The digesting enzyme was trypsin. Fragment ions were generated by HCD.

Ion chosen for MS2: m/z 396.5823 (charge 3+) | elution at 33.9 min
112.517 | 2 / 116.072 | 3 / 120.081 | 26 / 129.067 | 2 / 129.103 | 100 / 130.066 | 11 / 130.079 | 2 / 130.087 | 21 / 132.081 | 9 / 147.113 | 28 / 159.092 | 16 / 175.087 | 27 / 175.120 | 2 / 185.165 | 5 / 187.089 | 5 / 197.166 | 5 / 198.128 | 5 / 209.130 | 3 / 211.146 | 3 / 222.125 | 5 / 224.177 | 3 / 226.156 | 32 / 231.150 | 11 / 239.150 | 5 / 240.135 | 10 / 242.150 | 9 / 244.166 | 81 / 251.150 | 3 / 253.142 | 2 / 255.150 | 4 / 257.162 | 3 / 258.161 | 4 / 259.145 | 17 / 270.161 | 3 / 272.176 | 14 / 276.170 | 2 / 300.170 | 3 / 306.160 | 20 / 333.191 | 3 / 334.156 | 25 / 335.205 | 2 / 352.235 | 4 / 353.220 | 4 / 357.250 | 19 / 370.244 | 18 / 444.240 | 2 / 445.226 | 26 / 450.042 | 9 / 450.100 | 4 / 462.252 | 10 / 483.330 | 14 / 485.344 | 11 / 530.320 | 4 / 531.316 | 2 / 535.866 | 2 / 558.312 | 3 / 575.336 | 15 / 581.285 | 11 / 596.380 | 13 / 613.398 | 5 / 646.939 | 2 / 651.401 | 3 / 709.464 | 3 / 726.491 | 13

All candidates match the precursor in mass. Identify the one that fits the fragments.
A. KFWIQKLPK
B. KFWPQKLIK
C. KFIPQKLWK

Answer: A
b and y ions with a match: 10 for A, 5 for B and 4 for C.

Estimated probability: 99%
Annotation: 147.113 y1; 244.166 y2; 357.250 y3; 485.344 y4; 613.398 y5; 726.491 y6; 530.320 y8^2; 276.170 b2; 462.252 b3; 575.336 b4; 129.103 y1-H2O; 130.087 y1-NH3; 226.156 y2-H2O; 596.380 y5-NH3; 709.464 y6-NH3; 258.161 b2-H2O; 259.145 b2-NH3; 444.240 b3-H2O; 445.226 b3-NH3; 558.312 b4-NH3; 211.146 LP internal; 242.150 IQ internal; 257.162 QK internal; 272.176 WI-CO internal; 300.170 WI internal; 306.160 FW-CO internal; 334.156 FW internal; 370.244 IQK internal; 483.330 IQKL internal; 120.081 imm. F; 159.092 imm. W